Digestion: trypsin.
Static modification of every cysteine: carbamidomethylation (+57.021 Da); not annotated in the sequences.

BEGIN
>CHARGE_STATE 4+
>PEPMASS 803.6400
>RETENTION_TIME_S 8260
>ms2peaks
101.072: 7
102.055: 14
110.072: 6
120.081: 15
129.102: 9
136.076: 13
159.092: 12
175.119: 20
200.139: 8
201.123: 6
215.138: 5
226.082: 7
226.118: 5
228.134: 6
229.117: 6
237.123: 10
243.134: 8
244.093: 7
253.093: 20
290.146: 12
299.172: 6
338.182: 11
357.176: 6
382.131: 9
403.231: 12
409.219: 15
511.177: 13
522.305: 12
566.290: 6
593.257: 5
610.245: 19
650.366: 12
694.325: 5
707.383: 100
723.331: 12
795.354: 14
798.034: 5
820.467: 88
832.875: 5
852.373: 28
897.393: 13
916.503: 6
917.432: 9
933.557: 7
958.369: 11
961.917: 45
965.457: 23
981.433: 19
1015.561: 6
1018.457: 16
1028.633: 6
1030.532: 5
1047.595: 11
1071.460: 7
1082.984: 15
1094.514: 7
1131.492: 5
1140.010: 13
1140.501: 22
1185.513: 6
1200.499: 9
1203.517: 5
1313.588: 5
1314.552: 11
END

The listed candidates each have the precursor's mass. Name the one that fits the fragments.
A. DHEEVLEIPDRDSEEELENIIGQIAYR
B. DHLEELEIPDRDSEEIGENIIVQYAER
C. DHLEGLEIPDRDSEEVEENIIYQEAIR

Choice A, DHEEVLEIPDRDSEEELENIIGQIAYR. Tally of matched b and y ions: 23 for A, 2 for B and 2 for C.

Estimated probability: 0.99
Fragment ions: {"101.072": "imm(Q)", "102.055": "imm(E)", "110.072": "imm(H)", "136.076": "imm(Y)", "175.119": "y1", "200.139": "int(NI-CO)", "201.123": "int(EV-CO)", "215.138": "int(LE-CO)", "226.082": "int(EN-H2O)", "228.134": "int(NI)", "229.117": "int(EV)", "243.134": "int(LE)", "244.093": "int(EN)", "253.093": "b2", "299.172": "int(IGQ)", "338.182": "y2", "357.176": "int(LEN)", "382.131": "b3", "409.219": "y3", "511.177": "b4", "522.305": "y4", "610.245": "b5", "650.366": "y5", "707.383": "y6", "723.331": "b6", "798.034": "b20+++", "820.467": "y7", "832.875": "b14++", "852.373": "b7", "897.393": "b15++", "933.557": "y8", "961.917": "b16++", "965.457": "b8", "1018.457": "b17++", "1047.595": "y9", "1082.984": "b18++", "1131.492": "b19-NH3++", "1140.010": "b19++"}